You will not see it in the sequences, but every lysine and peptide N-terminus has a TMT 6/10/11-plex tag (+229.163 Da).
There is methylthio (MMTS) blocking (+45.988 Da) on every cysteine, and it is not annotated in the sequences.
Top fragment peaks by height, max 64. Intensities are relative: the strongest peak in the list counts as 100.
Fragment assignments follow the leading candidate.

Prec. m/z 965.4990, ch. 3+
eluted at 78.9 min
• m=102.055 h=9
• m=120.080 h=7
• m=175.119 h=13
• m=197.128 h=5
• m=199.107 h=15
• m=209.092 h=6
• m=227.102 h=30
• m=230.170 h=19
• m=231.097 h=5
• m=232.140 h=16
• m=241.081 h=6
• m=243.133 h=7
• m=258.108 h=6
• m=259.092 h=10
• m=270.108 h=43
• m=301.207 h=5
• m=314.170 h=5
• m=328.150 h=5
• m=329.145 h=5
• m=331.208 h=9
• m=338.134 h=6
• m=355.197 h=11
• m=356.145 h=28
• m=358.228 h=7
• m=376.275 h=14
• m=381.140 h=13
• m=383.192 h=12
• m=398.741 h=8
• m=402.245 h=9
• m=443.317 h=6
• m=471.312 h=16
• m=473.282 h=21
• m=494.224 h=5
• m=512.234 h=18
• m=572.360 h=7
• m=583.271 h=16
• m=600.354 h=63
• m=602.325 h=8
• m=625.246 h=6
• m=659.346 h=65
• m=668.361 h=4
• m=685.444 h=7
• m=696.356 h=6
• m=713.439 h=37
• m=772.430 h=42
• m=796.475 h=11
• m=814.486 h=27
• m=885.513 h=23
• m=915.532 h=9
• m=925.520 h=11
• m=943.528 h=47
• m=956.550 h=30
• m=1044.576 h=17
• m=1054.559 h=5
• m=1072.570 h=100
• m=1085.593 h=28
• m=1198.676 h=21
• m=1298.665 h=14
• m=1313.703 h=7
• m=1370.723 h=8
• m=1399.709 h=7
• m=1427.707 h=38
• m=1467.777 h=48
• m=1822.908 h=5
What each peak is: 175.119 -> y1 +R, 232.140 -> y2 +G, 331.208 -> y3 +V, 402.245 -> y4 +A, 473.282 -> y5 +A, 602.325 -> y6 +E, 659.346 -> y7 +G, 772.430 -> y8 +L, 885.513 -> y9 +L, 956.550 -> y10 +A, 1085.593 -> y11 +E, 1198.676 -> y12 +L, 1313.703 -> y13 +D, 1370.723 -> y14 +G, 1467.777 -> y15 +P, 1822.908 -> y18 +PEE, 301.207 -> b1 +A, 358.228 -> b2 +G, 471.312 -> b3 +L, 600.354 -> b4 +E, 713.439 -> b5 +I, 814.486 -> b6 +T, 943.528 -> b7 +E, 1072.570 -> b8 +E, 1298.665 -> b10 +PE, 1427.707 -> b11 +E, 796.475 -> b6-H2O, 925.520 -> b7-H2O, 1054.559 -> b8-H2O, 443.317 -> a3, 572.360 -> a4, 685.444 -> a5, 915.532 -> a7, 1044.576 -> a8, 1399.709 -> a11, 199.107 -> int EP-CO, 209.092 -> int EP-H2O, 227.102 -> int EP, 231.097 -> int TE, 241.081 -> int EE-H2O, 243.133 -> int LE, 258.108 -> int GEA, 259.092 -> int EE, 270.108 -> int PGD, 314.170 -> int LEA, 329.145 -> int GEAA, 338.134 -> int EEP-H2O, 356.145 -> int EEP, 383.192 -> int PGDL, 512.234 -> int PGDLE, 583.271 -> int PGDLEA, 625.246 -> int PEEPGD, 102.055 -> imm. E, 230.170 -> intact tag
Candidate peptides:
  AGLEITEEPEEPGDLEALLGEAAVGR (99%)
Modifications: only the fixed ones; Precursor error: -0.3 ppm; Intensity explained: 93%; Cleavages seen: 24 of 25; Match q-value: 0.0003; Measured neutral mass: 2893.475 Da; Order not fixed by the main ion series: P9-E10

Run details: The specimen is from Mus musculus. The sample: strain: C57BL/6J; material: quadriceps muscle; extract: TiO2 phosphopeptide enrichment (acetyl-lysine flow-through); sex: female; mixed groups: young, aged, aged + Corylin, pooled reference. The peptides come from proteins digested with trypsin. Tandem mass spectra were obtained on Orbitrap Fusion Lumos.